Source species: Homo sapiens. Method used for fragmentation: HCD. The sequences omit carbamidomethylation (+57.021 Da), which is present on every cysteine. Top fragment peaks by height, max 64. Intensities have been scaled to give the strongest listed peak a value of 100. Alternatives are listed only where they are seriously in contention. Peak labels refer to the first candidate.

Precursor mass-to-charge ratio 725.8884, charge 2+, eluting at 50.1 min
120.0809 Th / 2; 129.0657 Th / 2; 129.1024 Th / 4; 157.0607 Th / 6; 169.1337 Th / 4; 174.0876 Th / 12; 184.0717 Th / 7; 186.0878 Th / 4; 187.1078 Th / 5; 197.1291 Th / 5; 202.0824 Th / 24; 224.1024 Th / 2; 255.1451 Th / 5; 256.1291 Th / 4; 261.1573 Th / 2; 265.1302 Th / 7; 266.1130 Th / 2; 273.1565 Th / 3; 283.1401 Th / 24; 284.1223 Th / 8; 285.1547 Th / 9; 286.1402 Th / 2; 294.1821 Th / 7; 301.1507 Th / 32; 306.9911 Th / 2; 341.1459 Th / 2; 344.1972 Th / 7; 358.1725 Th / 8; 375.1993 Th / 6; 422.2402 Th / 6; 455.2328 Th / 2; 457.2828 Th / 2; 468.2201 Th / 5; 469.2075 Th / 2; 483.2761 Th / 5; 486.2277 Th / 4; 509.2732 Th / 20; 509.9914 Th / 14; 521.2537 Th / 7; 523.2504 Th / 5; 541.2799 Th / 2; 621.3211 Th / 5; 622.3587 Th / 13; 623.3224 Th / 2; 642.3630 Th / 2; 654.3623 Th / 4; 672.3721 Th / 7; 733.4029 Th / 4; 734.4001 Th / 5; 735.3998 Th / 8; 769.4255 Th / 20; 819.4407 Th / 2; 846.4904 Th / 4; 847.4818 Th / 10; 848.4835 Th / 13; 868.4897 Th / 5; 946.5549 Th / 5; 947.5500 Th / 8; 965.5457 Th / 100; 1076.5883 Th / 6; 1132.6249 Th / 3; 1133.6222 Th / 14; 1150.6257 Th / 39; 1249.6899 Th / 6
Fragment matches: 120.08: imm F, 129.10: y1-H2O, 169.13: internal-PV-CO, 174.09: a2, 184.07: b2-H2O, 186.09: internal-GQ, 187.11: internal-SV, 197.13: internal-PV, 202.08: b2, 261.16: internal-FL, 273.16: a3, 283.14: b3-H2O, 284.12: b3-NH3, 285.15: internal-VGQ, 294.18: y2, 301.15: b3, 341.15: b4-NH3, 344.20: internal-PVF, 358.17: b4, 422.24: y3, 457.28: internal-PVFL, 468.22: b5-H2O, 469.21: b5-NH3, 483.28: y8²⁺, 486.23: b5, 509.27: y4, 622.36: y5, 672.37: internal-PVFLSQ, 769.43: y6, 868.49: y7, 965.55: y8, 1132.62: y10-H2O, 1150.63: y10, 1249.69: y11
Potential peptides:
1. NSVGQPVFLSQFK, 99%
Modified residues: none | Monoisotopic mass: 1449.7616 Da | Share of listed intensity explained: 72% | Bonds covered: 10 of 12 | Observed mass: 1449.762 Da